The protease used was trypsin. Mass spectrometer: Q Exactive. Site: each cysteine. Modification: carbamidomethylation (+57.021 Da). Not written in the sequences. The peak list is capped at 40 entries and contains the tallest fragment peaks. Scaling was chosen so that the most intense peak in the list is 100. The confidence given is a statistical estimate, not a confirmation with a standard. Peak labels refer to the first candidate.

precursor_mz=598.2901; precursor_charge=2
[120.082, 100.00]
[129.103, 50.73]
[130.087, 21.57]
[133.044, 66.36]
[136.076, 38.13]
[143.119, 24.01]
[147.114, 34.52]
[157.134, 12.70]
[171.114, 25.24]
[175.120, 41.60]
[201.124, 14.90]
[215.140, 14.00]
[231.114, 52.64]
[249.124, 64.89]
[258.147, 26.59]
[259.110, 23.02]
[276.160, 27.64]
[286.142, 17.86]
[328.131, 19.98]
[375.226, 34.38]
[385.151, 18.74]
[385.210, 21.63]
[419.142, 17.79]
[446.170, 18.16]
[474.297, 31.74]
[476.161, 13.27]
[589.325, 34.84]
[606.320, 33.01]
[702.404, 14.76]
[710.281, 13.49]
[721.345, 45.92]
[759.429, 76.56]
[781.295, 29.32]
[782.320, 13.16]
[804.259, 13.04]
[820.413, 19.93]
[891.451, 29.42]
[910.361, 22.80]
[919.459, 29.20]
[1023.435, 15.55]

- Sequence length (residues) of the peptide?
  10 amino acid residues.

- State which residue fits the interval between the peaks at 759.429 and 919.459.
  gap=160.030; residue=cysteine (C) with carbamidomethylation; residue mass=160.031

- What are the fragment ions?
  [(147.114, "y1 +K"), (276.160, "y2 +E"), (375.226, "y3 +V"), (474.297, "y4 +V"), (589.325, "y5 +D"), (702.404, "y6 +L"), (759.429, "y7 +G"), (919.459, "y8 +C"), (129.103, "y1-H2O"), (130.087, "y1-NH3"), (258.147, "y2-H2O"), (259.110, "b2-H2O"), (419.142, "b3-H2O"), (476.161, "b4-H2O"), (249.124, "a2"), (143.119, "GL-CO internal"), (171.114, "GL internal"), (286.142, "GLD internal"), (385.210, "GLDV internal"), (446.170, "CGLD internal"), (120.082, "imm(F)"), (133.044, "imm(C(cam))")]

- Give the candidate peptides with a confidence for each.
  EFCGLDVVEK [99%]

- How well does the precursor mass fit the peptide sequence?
  The deviation from the calculated m/z of 598.2868 is +5.5 ppm.